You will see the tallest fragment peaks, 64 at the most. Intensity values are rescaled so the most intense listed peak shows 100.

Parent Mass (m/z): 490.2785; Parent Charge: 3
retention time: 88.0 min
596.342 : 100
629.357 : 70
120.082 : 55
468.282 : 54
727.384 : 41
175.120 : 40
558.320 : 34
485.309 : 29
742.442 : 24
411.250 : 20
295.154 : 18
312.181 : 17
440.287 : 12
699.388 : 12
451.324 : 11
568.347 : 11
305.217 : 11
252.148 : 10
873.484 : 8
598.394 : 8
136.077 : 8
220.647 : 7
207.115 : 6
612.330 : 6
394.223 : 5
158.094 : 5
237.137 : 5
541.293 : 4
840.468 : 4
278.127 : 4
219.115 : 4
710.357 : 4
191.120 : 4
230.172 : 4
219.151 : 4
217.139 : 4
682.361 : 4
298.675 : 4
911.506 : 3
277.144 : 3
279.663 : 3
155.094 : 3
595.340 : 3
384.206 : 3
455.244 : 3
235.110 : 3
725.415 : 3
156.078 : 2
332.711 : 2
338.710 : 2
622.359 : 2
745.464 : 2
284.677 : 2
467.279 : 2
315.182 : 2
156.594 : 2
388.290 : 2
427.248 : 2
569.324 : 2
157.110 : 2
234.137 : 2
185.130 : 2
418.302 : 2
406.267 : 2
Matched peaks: 175.120 = y1 +R | 312.181 = y2 +H | 156.594 = y2^2+ | 411.250 = y3 +V | 558.320 = y4 +F | 279.663 = y4^2+ | 629.357 = y5 +A | 315.182 = y5^2+ | 742.442 = y6 +L | 873.484 = y7 +M | 468.282 = b1 +[+304.2071]-Y | 596.342 = b2 +Q | 727.384 = b3 +M | 840.468 = b4 +L | 911.506 = b5 +A | 157.110 = y1-H2O | 158.094 = y1-NH3 | 295.154 = y2-NH3 | 394.223 = y3-NH3 | 541.293 = y4-NH3 | 612.330 = y5-NH3 | 725.415 = y6-NH3 | 710.357 = b3-NH3 | 440.287 = a1 | 568.347 = a2 | 699.388 = a3 | 185.130 = LA internal | 191.120 = AF-CO internal | 219.115 = AF internal | 237.137 = VH internal | 384.206 = FVH internal | 455.244 = AFVH internal | 120.082 = immonium F | 136.077 = immonium Y | 305.217 = cleaved tag
Leading candidate: [+304.2071]-YQMLAFVHR
Assignment confidence: 0.99
Modified residues: a TMTpro tag on the N-terminus
Molecular formula: C62[13C]7H106N16[15N]2O15S
Calculated monoisotopic mass: 1467.7981 Da
Mass error: +10.6 ppm
Matched intensity: 82%
Bond coverage: 8 of 8
Protein: ARF GTPase-activating protein GIT2 (Git2, Q9JLQ2)
Residues: 111-119

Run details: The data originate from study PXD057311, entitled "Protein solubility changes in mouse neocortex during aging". Origin (species): Mus musculus. The sample: run type: fraction series; material: neocortex; fraction: basic pH fraction 30. Protease used: trypsin. Run on Orbitrap Exploris 480, fragmented with HCD.